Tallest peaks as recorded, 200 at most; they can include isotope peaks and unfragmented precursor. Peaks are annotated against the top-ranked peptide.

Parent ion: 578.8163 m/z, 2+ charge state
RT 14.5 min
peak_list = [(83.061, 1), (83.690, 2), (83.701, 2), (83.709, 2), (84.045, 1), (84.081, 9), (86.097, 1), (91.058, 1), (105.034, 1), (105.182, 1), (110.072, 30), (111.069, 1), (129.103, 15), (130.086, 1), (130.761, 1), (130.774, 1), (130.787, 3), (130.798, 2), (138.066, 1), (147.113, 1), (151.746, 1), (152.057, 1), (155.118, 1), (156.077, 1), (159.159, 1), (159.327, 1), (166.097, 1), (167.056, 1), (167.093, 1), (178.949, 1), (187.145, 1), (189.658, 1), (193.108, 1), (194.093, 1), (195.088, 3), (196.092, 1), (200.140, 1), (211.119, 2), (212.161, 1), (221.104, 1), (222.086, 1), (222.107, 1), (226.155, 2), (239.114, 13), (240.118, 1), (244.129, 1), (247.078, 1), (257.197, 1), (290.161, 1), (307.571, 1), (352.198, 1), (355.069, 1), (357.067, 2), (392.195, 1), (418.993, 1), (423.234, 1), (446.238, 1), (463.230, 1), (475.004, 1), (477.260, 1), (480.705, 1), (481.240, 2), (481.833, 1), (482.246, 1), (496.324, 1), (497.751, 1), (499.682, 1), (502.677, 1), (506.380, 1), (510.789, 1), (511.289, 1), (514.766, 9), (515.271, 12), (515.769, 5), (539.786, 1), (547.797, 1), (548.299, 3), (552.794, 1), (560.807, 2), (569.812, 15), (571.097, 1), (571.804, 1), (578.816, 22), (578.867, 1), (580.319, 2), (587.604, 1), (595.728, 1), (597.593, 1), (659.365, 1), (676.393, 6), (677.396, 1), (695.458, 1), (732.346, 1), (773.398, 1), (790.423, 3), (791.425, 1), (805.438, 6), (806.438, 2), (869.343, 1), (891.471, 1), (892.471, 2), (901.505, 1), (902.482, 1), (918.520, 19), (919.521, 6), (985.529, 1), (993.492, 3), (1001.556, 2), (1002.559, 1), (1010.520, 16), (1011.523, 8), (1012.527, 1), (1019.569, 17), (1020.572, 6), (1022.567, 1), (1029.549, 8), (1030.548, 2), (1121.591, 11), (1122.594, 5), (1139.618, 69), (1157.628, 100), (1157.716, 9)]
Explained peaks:
110.072 → H immonium
578.816 → p 2+
918.520 → y7
1019.569 → y8
1010.520 → b8
569.812 → p-H2O 2+
129.103 → y1-H2O
239.114 → b2
84.081 → K-NH3 immonium
1011.523 → b8 isotope
805.438 → y6
919.521 → y7 isotope
676.393 → y5
1020.572 → y8 isotope
993.492 → b8-NH3
548.299 → y4
481.240 → b4
1001.556 → y8-H2O
806.438 → y6 isotope
211.119 → a2
221.104 → b2-H2O
147.113 → y1
392.195 → y3
463.230 → b4-H2O
1012.527 → b8 2nd isotope
659.365 → y5-NH3
86.097 → L/I immonium
352.198 → b3
1002.559 → y8-H2O isotope
84.045 → E-H2O immonium
130.086 → y1-NH3
244.129 → y2-NH3
222.107 → b2-H2O isotope
240.118 → b2 isotope
482.246 → b4 isotope
677.396 → y5 isotope
Proposed peptide: HTLEKRMNK
Certainty: very high, 99%
Lower-ranked matches: -
Molecular formula: C48H85N17O14S; Mass error: -0.2 ppm; Share of listed intensity explained: 41%; Bonds covered: 7 of 8; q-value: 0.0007; From protein: Caveolae-associated protein 1 (CAVIN1, Q6NZI2); Position in protein: 268-276; Taxon: Homo sapiens; Order not shown by the fragments: M7-N8

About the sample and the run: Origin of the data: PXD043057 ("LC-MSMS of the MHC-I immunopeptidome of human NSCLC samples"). Sample species: Homo sapiens. Recorded for this sample: material: lung tumor tissue; clinical group: non-small cell lung carcinoma; extract: MHC class I immunoprecipitation (W6/32), eluted peptides. No protease was used to prepare these peptides. The mass spectrometer used for acquisition was orbitrap.